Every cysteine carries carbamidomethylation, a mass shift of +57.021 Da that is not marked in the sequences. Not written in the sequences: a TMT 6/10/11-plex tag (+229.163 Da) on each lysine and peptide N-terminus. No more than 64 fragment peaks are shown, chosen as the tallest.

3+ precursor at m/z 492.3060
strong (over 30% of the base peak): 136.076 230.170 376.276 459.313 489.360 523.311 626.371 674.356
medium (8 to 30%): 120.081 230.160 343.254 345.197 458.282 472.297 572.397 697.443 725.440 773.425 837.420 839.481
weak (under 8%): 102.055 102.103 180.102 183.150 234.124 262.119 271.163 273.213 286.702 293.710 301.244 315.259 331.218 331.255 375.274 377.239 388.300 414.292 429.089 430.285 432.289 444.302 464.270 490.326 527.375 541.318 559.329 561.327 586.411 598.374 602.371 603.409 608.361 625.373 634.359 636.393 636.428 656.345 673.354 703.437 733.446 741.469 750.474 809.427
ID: IEPGVNFLK, probability 99%
PTMs: only the fixed ones
Elemental formula: C64[13C]8H117N13[15N]2O17
Backbone bonds with an ion: 7 of 8
Annotated peaks:
  102.055 imm E
  120.081 imm F
  230.170 cleaved tag
  315.259 a1
  343.254 b1
  376.276 y1
  444.302 a2
  472.297 b2
  489.360 y2
  598.374 a4
  608.361 b4-H2O
  626.371 b4
  636.428 y3
  697.443 a5
  725.440 b5
  733.446 y4-NH3
  750.474 y4
  839.481 b6

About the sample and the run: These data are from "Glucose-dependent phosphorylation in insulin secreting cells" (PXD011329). The biological source of the sample is Rattus norvegicus. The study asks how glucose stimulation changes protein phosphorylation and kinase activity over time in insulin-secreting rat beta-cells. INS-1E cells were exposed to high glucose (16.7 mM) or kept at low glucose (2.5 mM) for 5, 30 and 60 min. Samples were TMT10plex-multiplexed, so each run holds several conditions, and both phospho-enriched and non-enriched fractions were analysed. Recorded for this sample: strain: INS-1E; material: cell lysate; medium: Krebs-Ringer bicarbonate HEPES buffer; multiplexed conditions: high glucose 16.7 mM and low glucose 2.5 mM at 5, 30 and 60 min. The proteins had been digested by trypsin. Spectrometer: LTQ Orbitrap Elite.